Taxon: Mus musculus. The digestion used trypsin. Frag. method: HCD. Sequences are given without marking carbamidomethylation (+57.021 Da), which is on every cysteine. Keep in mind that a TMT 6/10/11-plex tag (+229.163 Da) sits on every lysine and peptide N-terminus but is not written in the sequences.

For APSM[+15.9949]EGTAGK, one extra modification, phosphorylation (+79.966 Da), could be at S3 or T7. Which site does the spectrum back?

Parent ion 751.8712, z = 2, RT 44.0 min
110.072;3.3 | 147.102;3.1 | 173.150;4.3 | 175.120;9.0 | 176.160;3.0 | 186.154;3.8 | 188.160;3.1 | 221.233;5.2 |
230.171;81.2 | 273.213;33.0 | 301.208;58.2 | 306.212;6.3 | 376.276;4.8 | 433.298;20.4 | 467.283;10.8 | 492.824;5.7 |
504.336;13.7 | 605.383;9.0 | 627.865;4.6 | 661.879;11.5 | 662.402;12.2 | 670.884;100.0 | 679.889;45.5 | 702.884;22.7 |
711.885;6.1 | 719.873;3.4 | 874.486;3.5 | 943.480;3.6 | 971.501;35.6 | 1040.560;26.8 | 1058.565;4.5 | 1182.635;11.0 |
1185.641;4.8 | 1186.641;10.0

Placement on S3 fits y4 at 605.383 and y5 at 662.402; placement on T7 does not. S3 bears the modification, and the peptide is APS[+79.9663]M[+15.9949]EGTAGK.

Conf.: 99%
Explained peaks: 230.171: tag ion | 273.213: a1 | 301.208: b1 | 376.276: y1 | 433.298: y2 | 467.283: b3-H3PO4 | 504.336: y3 | 605.383: y4 | 662.402: y5 | 702.884: p-H3PO4(2+) | 719.873: p-CH4SO(2+) | 874.486: y7-CH4SO